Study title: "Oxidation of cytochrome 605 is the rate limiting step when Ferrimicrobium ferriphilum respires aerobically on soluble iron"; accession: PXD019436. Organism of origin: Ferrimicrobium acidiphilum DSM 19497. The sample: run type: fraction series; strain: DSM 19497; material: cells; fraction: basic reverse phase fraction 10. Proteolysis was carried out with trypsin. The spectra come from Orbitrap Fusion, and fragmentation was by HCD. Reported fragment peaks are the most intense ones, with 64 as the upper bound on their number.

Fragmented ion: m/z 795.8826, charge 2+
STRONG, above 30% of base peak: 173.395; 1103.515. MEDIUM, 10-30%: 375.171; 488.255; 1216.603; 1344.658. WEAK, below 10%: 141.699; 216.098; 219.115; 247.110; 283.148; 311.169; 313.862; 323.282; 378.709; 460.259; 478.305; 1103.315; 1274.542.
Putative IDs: {"M[Oxidation]VQIPEGWSLDGSR": 0.60}
Observed mass: 1589.751 Da
Fragment assignments: y10 at 1103.515, b3 at 375.171, y11 at 1216.603, y12 at 1344.658, b4 at 488.255, a4 at 460.259, b2 at 247.110, a2 at 219.115, b3-CH4SO at 311.169